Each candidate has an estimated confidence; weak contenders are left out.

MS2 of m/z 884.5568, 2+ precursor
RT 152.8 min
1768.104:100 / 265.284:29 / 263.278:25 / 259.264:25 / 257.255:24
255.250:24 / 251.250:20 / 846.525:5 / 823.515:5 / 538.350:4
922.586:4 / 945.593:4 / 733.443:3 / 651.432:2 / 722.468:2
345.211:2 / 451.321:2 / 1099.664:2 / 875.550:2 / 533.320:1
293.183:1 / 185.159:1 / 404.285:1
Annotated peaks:
404.285  b1
451.321  y1
533.320  b2
538.350  y2
651.432  y3
722.468  y4
733.443  b4
823.515  y5
846.525  b5
875.550  p-H2O 2+
922.586  y6
945.593  b6
1099.664  b8-H2O
1768.104  p
Top candidate: (tmtpro)-VESLLVTAISK(tmtpro), probability 0.90
Formula: C68[13C]14H144N14[15N]4O23; Bond coverage: 9 of 10; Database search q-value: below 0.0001; Measured neutral mass: 1767.099 Da; Residues the ladder does not order: S3-L4

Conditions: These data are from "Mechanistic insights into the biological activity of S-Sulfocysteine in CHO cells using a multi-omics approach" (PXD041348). The sample analysed here came from Cricetulus griseus. The proteins underwent trypsin digestion. The instrument was timsTOF Pro.